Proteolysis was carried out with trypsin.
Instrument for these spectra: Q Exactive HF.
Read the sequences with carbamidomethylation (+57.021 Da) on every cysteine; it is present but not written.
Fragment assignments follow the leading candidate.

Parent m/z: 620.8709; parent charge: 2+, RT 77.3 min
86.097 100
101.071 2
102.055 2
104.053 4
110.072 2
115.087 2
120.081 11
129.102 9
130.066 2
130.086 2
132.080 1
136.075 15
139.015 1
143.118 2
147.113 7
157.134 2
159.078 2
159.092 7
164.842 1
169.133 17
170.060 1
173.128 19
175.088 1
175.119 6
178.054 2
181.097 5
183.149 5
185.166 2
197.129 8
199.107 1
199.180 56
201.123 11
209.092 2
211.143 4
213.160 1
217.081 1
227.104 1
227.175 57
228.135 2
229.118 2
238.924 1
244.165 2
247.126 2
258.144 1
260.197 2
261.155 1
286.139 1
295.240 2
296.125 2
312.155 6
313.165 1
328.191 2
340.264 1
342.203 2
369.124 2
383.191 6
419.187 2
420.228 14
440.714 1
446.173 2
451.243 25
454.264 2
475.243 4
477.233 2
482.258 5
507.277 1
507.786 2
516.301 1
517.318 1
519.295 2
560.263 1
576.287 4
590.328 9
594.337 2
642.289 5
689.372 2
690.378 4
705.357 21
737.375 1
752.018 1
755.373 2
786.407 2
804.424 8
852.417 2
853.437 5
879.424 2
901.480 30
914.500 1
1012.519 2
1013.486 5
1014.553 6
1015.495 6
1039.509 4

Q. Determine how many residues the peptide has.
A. Peptide length = 11 residues.

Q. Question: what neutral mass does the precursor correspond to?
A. That works out to 1239.727 Da: (m/z − 1.00728) × 2.

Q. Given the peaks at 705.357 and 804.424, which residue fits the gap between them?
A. The gap is 99.067, which matches valine (V), residue mass 99.068.

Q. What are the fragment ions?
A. y1 = 147.113, y2 = 260.197, y3 = 420.228, y4 = 519.295, y5 = 590.328, y6 = 705.357, y7 = 804.424, y8 = 901.480, y8++ = 451.243, y9 = 1014.553, y9++ = 507.786, b2 = 227.175, y1-H2O = 129.102, y1-NH3 = 130.086, a2 = 199.180, PV-CO internal = 169.133, LP-CO internal = 183.149, PV internal = 197.129, LP internal = 211.143, VDA internal = 286.139, PVD internal = 312.155, PVDA internal = 383.191, DAVC internal = 446.173, PVDAV internal = 482.258, PVDAVC internal = 642.289, L/I immonium = 86.097

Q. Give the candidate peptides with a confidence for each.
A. LLLPVDAVCIK
How sure: very high, 99%

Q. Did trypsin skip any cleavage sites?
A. The peptide contains none.

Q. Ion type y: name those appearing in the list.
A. y1, y2, y3, y4, y5, y6, y7, y8 and y9.